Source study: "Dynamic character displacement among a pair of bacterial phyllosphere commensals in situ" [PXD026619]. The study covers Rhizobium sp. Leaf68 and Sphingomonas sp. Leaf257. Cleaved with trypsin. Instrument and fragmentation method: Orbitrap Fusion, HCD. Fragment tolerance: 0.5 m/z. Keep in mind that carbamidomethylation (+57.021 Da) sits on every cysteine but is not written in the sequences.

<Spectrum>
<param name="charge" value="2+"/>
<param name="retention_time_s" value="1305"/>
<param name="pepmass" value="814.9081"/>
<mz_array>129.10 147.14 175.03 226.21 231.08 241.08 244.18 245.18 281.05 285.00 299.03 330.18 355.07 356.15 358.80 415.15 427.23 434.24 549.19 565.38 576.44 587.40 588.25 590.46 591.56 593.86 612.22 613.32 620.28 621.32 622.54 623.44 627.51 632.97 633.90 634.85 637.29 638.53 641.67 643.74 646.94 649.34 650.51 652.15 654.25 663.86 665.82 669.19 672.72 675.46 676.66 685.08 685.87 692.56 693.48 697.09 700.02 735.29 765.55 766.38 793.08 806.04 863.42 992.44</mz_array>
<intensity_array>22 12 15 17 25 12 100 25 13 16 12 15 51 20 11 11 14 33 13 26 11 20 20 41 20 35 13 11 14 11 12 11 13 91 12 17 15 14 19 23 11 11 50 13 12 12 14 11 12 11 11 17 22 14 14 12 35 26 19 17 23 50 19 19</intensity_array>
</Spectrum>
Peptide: VMVLGHEKGEDTASR 99%
Calculated mass: 1627.7988 Da | Backbone bonds with an ion: 11 of 14 | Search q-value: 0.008 | From protein: Acetyl-coenzyme A carboxylase carboxyl transferase subunit alpha (accA, A0A7Y7URC0) | Location: 110-124 | Observed mass: 1627.802 Da | Order taken from the database: G9-E10, T12-S14
Labelled peaks: 175.03 (y1), 231.08 (b2), 330.18 (b3), 415.15 (a4), 434.24 (y4), 549.19 (y5), 565.38 (y10++), 593.86 (y11++), 637.29 (b6), 650.51 (y12++), 700.02 (y13++), 735.29 (y7), 765.55 (y14++), 806.04 (precursor-H2O++), 863.42 (y8), 992.44 (y9)